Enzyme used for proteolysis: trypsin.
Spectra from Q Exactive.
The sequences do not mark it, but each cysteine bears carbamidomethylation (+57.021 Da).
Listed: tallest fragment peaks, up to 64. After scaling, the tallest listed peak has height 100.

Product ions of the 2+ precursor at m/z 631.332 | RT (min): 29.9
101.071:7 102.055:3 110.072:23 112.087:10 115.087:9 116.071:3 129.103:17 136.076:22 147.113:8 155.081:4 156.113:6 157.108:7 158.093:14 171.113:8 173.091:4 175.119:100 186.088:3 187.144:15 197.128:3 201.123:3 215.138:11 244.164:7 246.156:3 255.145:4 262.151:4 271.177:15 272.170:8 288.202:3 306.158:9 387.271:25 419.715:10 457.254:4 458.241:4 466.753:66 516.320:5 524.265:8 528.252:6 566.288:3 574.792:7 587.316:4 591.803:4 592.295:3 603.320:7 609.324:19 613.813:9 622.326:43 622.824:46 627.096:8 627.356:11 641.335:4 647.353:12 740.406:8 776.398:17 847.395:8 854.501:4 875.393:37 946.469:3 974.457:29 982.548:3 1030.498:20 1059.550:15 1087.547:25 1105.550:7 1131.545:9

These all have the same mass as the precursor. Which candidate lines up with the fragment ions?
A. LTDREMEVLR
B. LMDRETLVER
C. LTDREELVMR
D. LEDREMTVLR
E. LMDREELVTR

Selected: A, LTDREMEVLR.

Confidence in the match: almost certain, 99%
Fragment matches: 102.055 is E immonium, 112.087 is R-NH3 immonium, 157.108 is y1-H2O, 158.093 is y1-NH3, 175.119 is y1, 187.144 is a2, 197.128 is b2-H2O, 215.138 is b2, 271.177 is y2-NH3, 288.202 is y2, 387.271 is y3, 458.241 is y7-NH3++, 466.753 is y7++, 516.320 is y4, 524.265 is y8++, 574.792 is y9++, 622.326 is parent-H2O++, 622.824 is parent-NH3++, 647.353 is y5, 776.398 is y6, 847.395 is a7, 875.393 is b7, 946.469 is a8, 974.457 is b8, 1030.498 is y8-NH3, 1059.550 is a9, 1087.547 is b9, 1131.545 is y9-NH3